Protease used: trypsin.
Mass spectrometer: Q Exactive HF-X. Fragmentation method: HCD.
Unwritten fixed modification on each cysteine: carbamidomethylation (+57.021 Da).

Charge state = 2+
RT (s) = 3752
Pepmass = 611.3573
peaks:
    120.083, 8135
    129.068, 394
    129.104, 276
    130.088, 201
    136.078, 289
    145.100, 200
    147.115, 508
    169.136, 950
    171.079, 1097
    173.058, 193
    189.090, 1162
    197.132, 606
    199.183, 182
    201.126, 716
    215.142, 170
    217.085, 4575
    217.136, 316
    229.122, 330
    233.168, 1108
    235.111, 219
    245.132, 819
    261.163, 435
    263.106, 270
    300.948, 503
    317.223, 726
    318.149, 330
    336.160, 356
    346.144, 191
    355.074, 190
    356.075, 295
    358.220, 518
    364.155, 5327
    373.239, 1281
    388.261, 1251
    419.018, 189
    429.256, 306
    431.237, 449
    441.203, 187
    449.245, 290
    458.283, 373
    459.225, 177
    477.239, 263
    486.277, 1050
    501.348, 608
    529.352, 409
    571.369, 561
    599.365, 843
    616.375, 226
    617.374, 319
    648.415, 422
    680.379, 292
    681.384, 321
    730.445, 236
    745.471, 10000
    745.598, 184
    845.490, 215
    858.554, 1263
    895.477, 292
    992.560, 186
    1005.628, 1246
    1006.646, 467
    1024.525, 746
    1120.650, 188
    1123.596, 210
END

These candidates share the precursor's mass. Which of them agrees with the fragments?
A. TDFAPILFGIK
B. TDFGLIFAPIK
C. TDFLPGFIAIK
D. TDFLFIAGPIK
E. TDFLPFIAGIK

E
The matched b and y ions number 7 for A, 6 for B, 10 for C, 9 for D and 13 for E.

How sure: 0.99
Peak assignments:
120.08 → imm F
129.07 → int AG
129.10 → y1-H2O
130.09 → y1-NH3
147.12 → y1
189.09 → a2
217.09 → b2
217.14 → int PF-CO
233.17 → int FL-CO
235.11 → int DF-CO
245.13 → int PF
261.16 → int FL
263.11 → int DF
317.22 → y3
336.16 → a3
346.14 → b3-H2O
358.22 → int FLP
364.16 → b3
373.24 → y7 2+
388.26 → y4
429.26 → int PFIA
449.25 → a4
459.23 → b4-H2O
477.24 → b4
486.28 → int PFIAG
501.35 → y5
599.37 → int PFIAGI
648.42 → y6
745.47 → y7
858.55 → y8
1005.63 → y9
1120.65 → y10